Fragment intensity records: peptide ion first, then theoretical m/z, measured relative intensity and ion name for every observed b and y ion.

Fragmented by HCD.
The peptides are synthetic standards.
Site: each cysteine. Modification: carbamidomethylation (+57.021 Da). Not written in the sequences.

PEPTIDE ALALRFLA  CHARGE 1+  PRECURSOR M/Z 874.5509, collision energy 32
mz 185.1284 intensity 39 [b(2)]
mz 256.1656 intensity 76 [b(3)]
mz 369.2496 intensity 25 [b(4)]
mz 525.3508 intensity 100 [b(5)]
mz 672.4191 intensity 32 [b(6)]
mz 785.5032 intensity 37 [b(7)]
mz 803.5138 intensity 100 [y(7)]

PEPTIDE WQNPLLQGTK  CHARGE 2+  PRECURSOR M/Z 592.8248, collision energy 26
mz 147.1128 intensity 3 [y(1)]
mz 305.1819 intensity 6 [y(3)]
mz 315.1452 intensity 43 [b(2)]
mz 378.7343 intensity 2 [y(7) 2+]
mz 429.1881 intensity 14 [b(3)]
mz 433.2405 intensity 7 [y(4)]
mz 435.7558 intensity 1 [y(8) 2+]
mz 499.7851 intensity 3 [y(9) 2+]
mz 546.3246 intensity 8 [y(5)]
mz 659.4086 intensity 3 [y(6)]
mz 756.4614 intensity 62 [y(7)]
mz 870.5043 intensity 100 [y(8)]
mz 880.4676 intensity 1 [b(7)]
mz 998.5629 intensity 12 [y(9)]

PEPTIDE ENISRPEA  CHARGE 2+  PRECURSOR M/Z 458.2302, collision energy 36
mz 219.0975 intensity 1 [y(2)]
mz 244.0928 intensity 13 [b(2)]
mz 316.1503 intensity 24 [y(3)]
mz 472.2514 intensity 18 [y(4)]
mz 559.2834 intensity 100 [y(5)]
mz 672.3675 intensity 36 [y(6)]
mz 786.4105 intensity 6 [y(7)]

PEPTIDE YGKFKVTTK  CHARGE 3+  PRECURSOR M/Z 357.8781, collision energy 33
mz 147.1128 intensity 95 [y(1)]
mz 175.1077 intensity 13 [y(3) 2+]
mz 221.0921 intensity 6 [b(2)]
mz 248.1605 intensity 61 [y(2)]
mz 349.2082 intensity 100 [y(3)]
mz 362.2236 intensity 8 [y(6) 2+]
mz 426.2711 intensity 11 [y(7) 2+]
mz 448.2766 intensity 59 [y(4)]
mz 454.7818 intensity 36 [y(8) 2+]
mz 496.2554 intensity 21 [b(4)]
mz 576.3715 intensity 39 [y(5)]
mz 723.4399 intensity 74 [y(6)]

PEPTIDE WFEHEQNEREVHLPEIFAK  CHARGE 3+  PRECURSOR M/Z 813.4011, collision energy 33
mz 147.1128 intensity 68 [y(1)]
mz 218.1499 intensity 73 [y(2)]
mz 334.1550 intensity 27 [b(2)]
mz 365.2183 intensity 65 [y(3)]
mz 463.1976 intensity 8 [b(3)]
mz 478.3024 intensity 32 [y(4)]
mz 600.2565 intensity 16 [b(4)]
mz 669.8801 intensity 8 [y(11) 2+]
mz 693.2971 intensity 19 [b(10) 2+]
mz 704.3978 intensity 100 [y(6)]
mz 742.8313 intensity 27 [b(11) 2+]
mz 791.4229 intensity 5 [y(13) 2+]
mz 811.3608 intensity 78 [b(12) 2+]
mz 817.4818 intensity 24 [y(7)]
mz 855.4521 intensity 19 [y(14) 2+]
mz 867.9028 intensity 70 [b(13) 2+]
mz 919.9734 intensity 24 [y(15) 2+]
mz 954.5407 intensity 8 [y(8)]
mz 980.9504 intensity 57 [b(15) 2+]
mz 988.5029 intensity 41 [y(16) 2+]
mz 1037.4926 intensity 30 [b(16) 2+]
mz 1053.0242 intensity 54 [y(17) 2+]
mz 1111.0267 intensity 8 [b(17) 2+]
mz 1126.5583 intensity 24 [y(18) 2+]
mz 1484.6553 intensity 8 [b(11)]

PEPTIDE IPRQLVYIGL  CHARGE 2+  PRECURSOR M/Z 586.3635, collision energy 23
mz 132.1019 intensity 8 [y(1)]
mz 189.1234 intensity 35 [y(2)]
mz 302.2074 intensity 23 [y(3)]
mz 354.2318 intensity 5 [b(6) 2+]
mz 435.7634 intensity 53 [b(7) 2+]
mz 465.2708 intensity 15 [y(4)]
mz 492.3055 intensity 35 [b(8) 2+]
mz 495.3038 intensity 2 [b(4)]
mz 520.8162 intensity 22 [b(9) 2+]
mz 529.8215 intensity 8 [y(9) 2+]
mz 564.3392 intensity 2 [y(5)]
mz 608.3879 intensity 5 [b(5)]
mz 707.4563 intensity 44 [b(6)]
mz 870.5196 intensity 100 [b(7)]
mz 961.5829 intensity 2 [y(8)]
mz 983.6036 intensity 45 [b(8)]
mz 1040.6251 intensity 12 [b(9)]
mz 1058.6357 intensity 5 [y(9)]

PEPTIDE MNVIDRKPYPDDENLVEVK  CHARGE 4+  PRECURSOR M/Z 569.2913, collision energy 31
mz 147.1128 intensity 38 [y(1)]
mz 237.6497 intensity 4 [y(4) 2+]
mz 246.0907 intensity 46 [b(2)]
mz 246.1812 intensity 57 [y(2)]
mz 294.1918 intensity 6 [y(5) 2+]
mz 345.1591 intensity 24 [b(3)]
mz 375.2238 intensity 36 [y(3)]
mz 458.2432 intensity 3 [b(4)]
mz 474.2922 intensity 100 [y(4)]
mz 482.2345 intensity 5 [b(12) 3+]
mz 525.2487 intensity 3 [b(13) 3+]
mz 559.2948 intensity 4 [b(9) 2+]
mz 567.9651 intensity 2 [y(14) 3+]
mz 579.2878 intensity 6 [y(10) 2+]
mz 587.3763 intensity 28 [y(5)]
mz 665.3347 intensity 15 [b(11) 2+]
mz 677.0248 intensity 4 [y(17) 3+]
mz 715.0392 intensity 7 [y(18) 3+]
mz 722.8481 intensity 49 [b(12) 2+]
mz 729.3712 intensity 5 [b(6)]
mz 773.3934 intensity 8 [y(13) 2+]
mz 787.3694 intensity 22 [b(13) 2+]
mz 830.4618 intensity 5 [y(7)]
mz 844.3909 intensity 66 [b(14) 2+]
mz 857.4662 intensity 7 [b(7)]
mz 900.9329 intensity 7 [b(15) 2+]
mz 965.4995 intensity 3 [y(16) 2+]
mz 1060.5157 intensity 2 [y(9)]
mz 1117.5823 intensity 11 [b(9)]
mz 1329.6620 intensity 2 [b(11)]

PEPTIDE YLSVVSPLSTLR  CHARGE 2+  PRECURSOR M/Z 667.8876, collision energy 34
mz 175.1190 intensity 12 [y(1)]
mz 277.1547 intensity 55 [b(2)]
mz 288.2030 intensity 3 [y(2)]
mz 343.7134 intensity 10 [y(6) 2+]
mz 364.1867 intensity 29 [b(3)]
mz 387.2294 intensity 3 [y(7) 2+]
mz 389.2507 intensity 3 [y(3)]
mz 463.2551 intensity 4 [b(4)]
mz 476.2827 intensity 7 [y(4)]
mz 589.3668 intensity 3 [y(5)]
mz 686.4196 intensity 54 [y(6)]
mz 773.4516 intensity 100 [y(7)]
mz 872.5200 intensity 88 [y(8)]
mz 971.5884 intensity 22 [y(9)]
mz 1058.6205 intensity 96 [y(10)]
mz 1171.7045 intensity 3 [y(11)]

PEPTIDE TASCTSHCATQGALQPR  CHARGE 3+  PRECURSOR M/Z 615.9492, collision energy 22
mz 173.0921 intensity 26 [b(2)]
mz 260.1241 intensity 3 [b(3)]
mz 272.1717 intensity 17 [y(2)]
mz 385.2194 intensity 13 [y(7) 2+]
mz 400.2303 intensity 13 [y(3)]
mz 420.1548 intensity 1 [b(4)]
mz 435.7432 intensity 9 [y(8) 2+]
mz 453.1656 intensity 3 [b(8) 2+]
mz 488.6842 intensity 10 [b(9) 2+]
mz 513.3143 intensity 28 [y(4)]
mz 521.2025 intensity 4 [b(5)]
mz 539.2081 intensity 18 [b(10) 2+]
mz 551.2771 intensity 3 [y(10) 2+]
mz 584.3515 intensity 13 [y(5)]
mz 603.2373 intensity 31 [b(11) 2+]
mz 619.8066 intensity 3 [y(11) 2+]
mz 631.7480 intensity 20 [b(12) 2+]
mz 641.3729 intensity 70 [y(6)]
mz 663.3226 intensity 6 [y(12) 2+]
mz 667.2666 intensity 24 [b(13) 2+]
mz 713.8464 intensity 10 [y(13) 2+]
mz 723.8087 intensity 9 [b(14) 2+]
mz 769.4315 intensity 22 [y(7)]
mz 787.8380 intensity 12 [b(15) 2+]
mz 793.8618 intensity 13 [y(14) 2+]
mz 837.3777 intensity 100 [y(15) 2+]
mz 870.4792 intensity 7 [y(8)]
mz 872.8963 intensity 3 [y(16) 2+]
mz 905.3240 intensity 2 [b(8)]
mz 976.3611 intensity 9 [b(9)]
mz 1077.4088 intensity 9 [b(10)]
mz 1205.4674 intensity 1 [b(11)]

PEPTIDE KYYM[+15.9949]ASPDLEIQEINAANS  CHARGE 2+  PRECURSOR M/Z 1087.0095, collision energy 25
mz 220.0928 intensity 11 [y(2)]
mz 291.1299 intensity 6 [y(3)]
mz 292.1656 intensity 2 [b(2)]
mz 362.1670 intensity 9 [y(4)]
mz 455.2289 intensity 7 [b(3)]
mz 476.2100 intensity 21 [y(5)]
mz 589.2940 intensity 8 [y(6)]
mz 602.2643 intensity 5 [b(4)]
mz 607.7736 intensity 4 [b(10) 2+]
mz 664.3156 intensity 5 [b(11) 2+]
mz 673.3014 intensity 12 [b(5)]
mz 718.3366 intensity 7 [y(7)]
mz 728.3448 intensity 8 [b(12) 2+]
mz 760.3334 intensity 39 [b(6)]
mz 792.8661 intensity 40 [b(13) 2+]
mz 846.3952 intensity 11 [y(8)]
mz 849.4082 intensity 15 [b(14) 2+]
mz 857.3862 intensity 1 [b(7)]
mz 906.4296 intensity 16 [b(15) 2+]
mz 941.9482 intensity 100 [b(16) 2+]
mz 959.4792 intensity 6 [y(9)]
mz 972.4131 intensity 8 [b(8)]
mz 977.4667 intensity 18 [b(17) 2+]
mz 1034.4883 intensity 7 [b(18) 2+]
mz 1085.4972 intensity 15 [b(9)]
mz 1088.5219 intensity 2 [y(10)]
mz 1214.5398 intensity 18 [b(10)]
mz 1327.6239 intensity 20 [b(11)]
mz 1413.6857 intensity 4 [y(13)]
mz 1455.6825 intensity 5 [b(12)]
mz 1584.7251 intensity 2 [b(13)]

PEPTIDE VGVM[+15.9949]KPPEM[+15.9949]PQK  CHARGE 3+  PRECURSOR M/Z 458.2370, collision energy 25
mz 147.1128 intensity 3 [y(1)]
mz 157.0972 intensity 12 [b(2)]
mz 256.1656 intensity 3 [b(3)]
mz 372.2242 intensity 5 [y(3)]
mz 403.2010 intensity 2 [b(4)]
mz 421.7075 intensity 5 [y(7) 2+]
mz 485.7549 intensity 8 [y(8) 2+]
mz 501.2434 intensity 2 [b(9) 2+]
mz 519.2595 intensity 3 [y(4)]
mz 559.2726 intensity 32 [y(9) 2+]
mz 608.8069 intensity 16 [y(10) 2+]
mz 637.3176 intensity 100 [y(11) 2+]
mz 745.3549 intensity 4 [y(6)]
mz 842.4077 intensity 38 [y(7)]
mz 970.5026 intensity 3 [y(8)]

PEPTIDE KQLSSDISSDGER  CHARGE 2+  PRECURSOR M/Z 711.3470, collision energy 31
mz 175.1190 intensity 10 [y(1)]
mz 257.1608 intensity 14 [b(2)]
mz 361.1830 intensity 52 [y(3)]
mz 370.2449 intensity 12 [b(3)]
mz 563.2420 intensity 7 [y(5)]
mz 647.2995 intensity 6 [y(12) 2+]
mz 650.2740 intensity 34 [y(6)]
mz 763.3581 intensity 28 [y(7)]
mz 878.3850 intensity 11 [y(8)]
mz 965.4171 intensity 34 [y(9)]
mz 1052.4491 intensity 80 [y(10)]
mz 1061.5110 intensity 7 [b(10)]
mz 1165.5331 intensity 100 [y(11)]
mz 1293.5917 intensity 35 [y(12)]

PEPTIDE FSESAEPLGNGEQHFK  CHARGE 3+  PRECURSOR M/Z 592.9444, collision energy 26
mz 147.1128 intensity 12 [y(1)]
mz 235.1077 intensity 35 [b(2)]
mz 294.1812 intensity 12 [y(2)]
mz 364.1503 intensity 3 [b(3)]
mz 431.2401 intensity 4 [y(3)]
mz 451.1823 intensity 3 [b(4)]
mz 458.7172 intensity 4 [y(8) 2+]
mz 559.2987 intensity 3 [y(4)]
mz 563.7856 intensity 100 [y(10) 2+]
mz 628.3069 intensity 16 [y(11) 2+]
mz 651.2620 intensity 10 [b(6)]
mz 663.8255 intensity 22 [y(12) 2+]
mz 707.3415 intensity 52 [y(13) 2+]
mz 745.3628 intensity 13 [y(6)]
mz 771.8628 intensity 68 [y(14) 2+]
mz 815.3788 intensity 51 [y(15) 2+]
mz 859.4057 intensity 11 [y(7)]
mz 861.3989 intensity 3 [b(8)]
mz 916.4272 intensity 36 [y(8)]
mz 1126.5640 intensity 44 [y(10)]
mz 1255.6066 intensity 4 [y(11)]

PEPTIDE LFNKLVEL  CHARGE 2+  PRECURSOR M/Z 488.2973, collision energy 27
mz 132.1019 intensity 53 [y(1)]
mz 261.1598 intensity 20 [b(2)]
mz 422.7500 intensity 6 [b(7) 2+]
mz 503.2976 intensity 17 [b(4)]
mz 601.3920 intensity 10 [y(5)]
mz 616.3817 intensity 22 [b(5)]
mz 715.4501 intensity 100 [b(6)]
mz 844.4927 intensity 38 [b(7)]
mz 862.5033 intensity 42 [y(7)]